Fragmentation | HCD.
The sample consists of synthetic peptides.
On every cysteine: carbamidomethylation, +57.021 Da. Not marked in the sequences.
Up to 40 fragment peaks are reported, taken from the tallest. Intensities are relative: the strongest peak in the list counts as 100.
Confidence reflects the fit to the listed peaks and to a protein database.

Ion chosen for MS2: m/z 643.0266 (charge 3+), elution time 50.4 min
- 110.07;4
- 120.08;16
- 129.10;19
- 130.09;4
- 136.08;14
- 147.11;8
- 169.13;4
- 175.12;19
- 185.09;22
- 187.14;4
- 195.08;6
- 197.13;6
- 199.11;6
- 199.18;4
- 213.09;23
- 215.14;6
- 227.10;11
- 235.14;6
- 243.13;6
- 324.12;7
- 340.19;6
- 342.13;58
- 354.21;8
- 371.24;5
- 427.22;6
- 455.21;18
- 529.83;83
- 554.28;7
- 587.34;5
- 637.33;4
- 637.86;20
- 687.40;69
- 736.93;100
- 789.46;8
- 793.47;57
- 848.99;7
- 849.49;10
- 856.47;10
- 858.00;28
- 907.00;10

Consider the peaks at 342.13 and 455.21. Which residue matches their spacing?
Measured gap 113.08 versus residue mass 113.08: a match to leucine or isoleucine (L/I).

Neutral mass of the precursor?
1926.058 Da, obtained as 3 × (m/z − 1.00728).

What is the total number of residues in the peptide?
Peptide length = 17 residues.

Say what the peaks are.
120.08: immonium F, 169.13: int. PV-28, 175.12: y1, 185.09: a2, 187.14: int. TI-28, 195.08: b2-18, 197.13: int. PV, 199.11: int. PE-28, 213.09: b2, 215.14: int. TI, 227.10: int. PE, 243.13: int. EL, 324.12: b3-18, 340.19: int. PEL, 342.13: b3, 354.21: y3-17, 371.24: y3, 427.22: a4, 455.21: b4, 529.83: y9(2+), 554.28: b5, 587.34: y10(2+), 637.86: y11(2+), 687.40: y12(2+), 736.93: y13(2+), 789.46: y7, 793.47: y14(2+), 848.99: y15-18(2+), 849.49: y15-17(2+), 858.00: y15(2+)

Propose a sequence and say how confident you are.
DPELVVTDLRFGTIPVR - 99%